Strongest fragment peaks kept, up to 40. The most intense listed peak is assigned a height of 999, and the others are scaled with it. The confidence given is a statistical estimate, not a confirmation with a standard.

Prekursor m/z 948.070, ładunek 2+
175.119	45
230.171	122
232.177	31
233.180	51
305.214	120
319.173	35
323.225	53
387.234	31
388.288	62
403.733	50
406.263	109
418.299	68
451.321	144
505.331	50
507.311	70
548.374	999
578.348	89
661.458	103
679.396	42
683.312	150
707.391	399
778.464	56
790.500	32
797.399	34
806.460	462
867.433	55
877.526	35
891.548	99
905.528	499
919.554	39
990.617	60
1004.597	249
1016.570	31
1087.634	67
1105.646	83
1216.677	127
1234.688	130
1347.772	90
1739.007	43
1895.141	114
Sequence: (+304.21)-TTAEVVVTEIPK(+304.21) [near certain]
PTMs: a TMTpro tag on the N-terminus and a TMTpro tag on K12
Theoretical neutral mass: 1894.1272 Da
Matched intensity: 81%
Backbone bonds with an ion: 11 of 11
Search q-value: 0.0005
Protein: 60 kDa heat shock protein, mitochondrial (HSPD1, P10809)
Organism: Homo sapiens
Fragment annotation:
175.119	45 none
230.171	122 none
232.177	31 none
233.180	51 none
305.214	120 cleaved tag
319.173	35 none
323.225	53 none
387.234	31 none
388.288	62 none
403.733	50 none
406.263	109 b1
418.299	68 none
451.321	144 y1
505.331	50 none
507.311	70 b2
548.374	999 y2
578.348	89 b3
661.458	103 y3
679.396	42 a4
683.312	150 none
707.391	399 b4
778.464	56 a5
790.500	32 y4
797.399	34 none
806.460	462 b5
867.433	55 none
877.526	35 none
891.548	99 y5
905.528	499 b6
919.554	39 none
990.617	60 y6
1004.597	249 b7
1016.570	31 none
1087.634	67 b8-H2O
1105.646	83 b8
1216.677	127 b9-H2O
1234.688	130 b9
1347.772	90 b10
1739.007	43 none
1895.141	114 p

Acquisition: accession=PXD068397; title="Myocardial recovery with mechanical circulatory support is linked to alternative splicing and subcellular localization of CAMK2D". The sample comes from Homo sapiens. Cleavage enzyme: trypsin. MS used: Q Exactive HF-X. Note that fragments of known charge are reported as if singly charged.